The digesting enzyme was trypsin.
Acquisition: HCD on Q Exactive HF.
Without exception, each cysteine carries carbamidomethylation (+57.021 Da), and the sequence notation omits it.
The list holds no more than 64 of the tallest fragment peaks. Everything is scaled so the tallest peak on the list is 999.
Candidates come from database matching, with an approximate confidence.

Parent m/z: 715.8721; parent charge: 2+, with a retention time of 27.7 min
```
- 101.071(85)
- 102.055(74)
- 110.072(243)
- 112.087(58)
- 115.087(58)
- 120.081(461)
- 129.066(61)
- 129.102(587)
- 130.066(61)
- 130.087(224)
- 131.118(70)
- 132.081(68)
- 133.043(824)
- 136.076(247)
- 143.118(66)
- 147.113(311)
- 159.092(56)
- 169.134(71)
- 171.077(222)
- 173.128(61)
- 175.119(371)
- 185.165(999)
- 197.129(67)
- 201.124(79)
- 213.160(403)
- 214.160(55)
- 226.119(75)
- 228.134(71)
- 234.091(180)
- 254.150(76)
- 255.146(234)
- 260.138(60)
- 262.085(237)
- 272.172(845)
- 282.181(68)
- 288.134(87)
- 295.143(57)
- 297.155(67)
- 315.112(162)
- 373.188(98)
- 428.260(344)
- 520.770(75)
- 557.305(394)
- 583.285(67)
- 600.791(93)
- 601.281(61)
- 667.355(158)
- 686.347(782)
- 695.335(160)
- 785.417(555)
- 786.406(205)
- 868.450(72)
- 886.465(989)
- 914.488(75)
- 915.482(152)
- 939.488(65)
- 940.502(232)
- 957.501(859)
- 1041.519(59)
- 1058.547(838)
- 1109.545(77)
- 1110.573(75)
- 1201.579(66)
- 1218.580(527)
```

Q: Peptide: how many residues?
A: A total of 13 residues.

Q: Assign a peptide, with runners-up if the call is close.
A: VLCTATVEEGVPR
Match confidence: firm

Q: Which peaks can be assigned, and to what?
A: a2+ = 185.165 | y8+ = 886.465 | y9+ = 957.501 | y2+ = 272.172 | y10+ = 1058.547 | C(cam) immonium = 133.043 | y6+ = 686.347 | y7+ = 785.417 | y11+ = 1218.580 | b2+ = 213.160 | y5+ = 557.305 | y1+ = 175.119 | y4+ = 428.260 | int. CT = 262.085 | y2-NH3+ = 255.146 | int. CT-CO = 234.091 | b3+ = 373.188 | y11-H2O++ = 600.791 | int. TV = 201.124 | int. GVP = 254.150 | y10-H2O++ = 520.770 | E immonium = 102.055 | y8-H2O+ = 868.450 | int. VP-CO = 169.134 | int. VP = 197.129 | y9-H2O+ = 939.488 | int. TV-CO = 173.128 | y11-NH3++ = 601.281 | y10-NH3+ = 1041.519 | R-NH3 immonium = 112.087 | b2+ iso1 = 214.160

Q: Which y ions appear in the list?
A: y1, y2, y4, y5, y6, y7, y8, y9, y10 and y11.

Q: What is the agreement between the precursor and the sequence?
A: From the calculated m/z, 715.8690, an error of +4.3 ppm follows.

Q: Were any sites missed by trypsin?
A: None present.